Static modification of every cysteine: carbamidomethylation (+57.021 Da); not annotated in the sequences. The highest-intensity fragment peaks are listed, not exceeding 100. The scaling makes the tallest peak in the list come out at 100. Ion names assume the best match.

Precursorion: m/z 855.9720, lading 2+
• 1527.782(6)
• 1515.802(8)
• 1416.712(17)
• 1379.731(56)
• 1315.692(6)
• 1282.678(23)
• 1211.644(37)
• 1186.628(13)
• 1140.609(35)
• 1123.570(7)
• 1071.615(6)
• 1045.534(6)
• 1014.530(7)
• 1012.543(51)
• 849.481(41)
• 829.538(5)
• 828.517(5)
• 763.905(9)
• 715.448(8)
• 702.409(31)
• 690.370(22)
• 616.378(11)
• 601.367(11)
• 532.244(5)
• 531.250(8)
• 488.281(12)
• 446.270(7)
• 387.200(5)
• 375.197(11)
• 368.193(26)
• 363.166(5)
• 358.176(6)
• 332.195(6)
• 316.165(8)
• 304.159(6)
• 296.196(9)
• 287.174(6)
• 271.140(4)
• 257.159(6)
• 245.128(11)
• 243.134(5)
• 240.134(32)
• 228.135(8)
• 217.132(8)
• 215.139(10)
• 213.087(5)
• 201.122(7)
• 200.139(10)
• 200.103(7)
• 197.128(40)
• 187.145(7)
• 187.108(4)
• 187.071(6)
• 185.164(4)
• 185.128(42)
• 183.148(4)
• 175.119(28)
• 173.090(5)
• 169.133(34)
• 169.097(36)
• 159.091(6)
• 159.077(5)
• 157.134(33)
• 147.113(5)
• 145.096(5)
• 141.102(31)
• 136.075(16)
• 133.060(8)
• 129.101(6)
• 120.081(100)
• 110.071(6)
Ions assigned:
120.081,imm. F
136.075,imm. Y
141.102,internal PA-CO
157.134,a2
169.097,internal PA
175.119,y1
185.128,b2
187.145,internal TL-CO
197.128,internal TL-H2O
200.103,internal AQ
215.139,internal TL
217.132,internal FP-CO
240.134,internal PAA
245.128,internal FP
271.140,internal AAQ
304.159,y2
316.165,internal FPA
332.195,b3
358.176,y3-NH3
363.166,internal AQY
368.193,internal PAAQ
375.197,y3
387.200,internal FPAA
488.281,y4
601.367,y5
690.370,y12^2
702.409,y6
763.905,y13^2
849.481,y7
1012.543,y8
1123.570,y9-NH3
1140.609,y9
1211.644,y10
1282.678,y11
1379.731,y12
Proposed peptide: ALFPAAQYFTLLAER
Confidence in the match: possible
Other candidates: AIFPAAQYFTLLAER (unlikely)

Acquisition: The sample was digested using trypsin. Fragmentation was carried out by HCD, with Q Exactive as the instrument.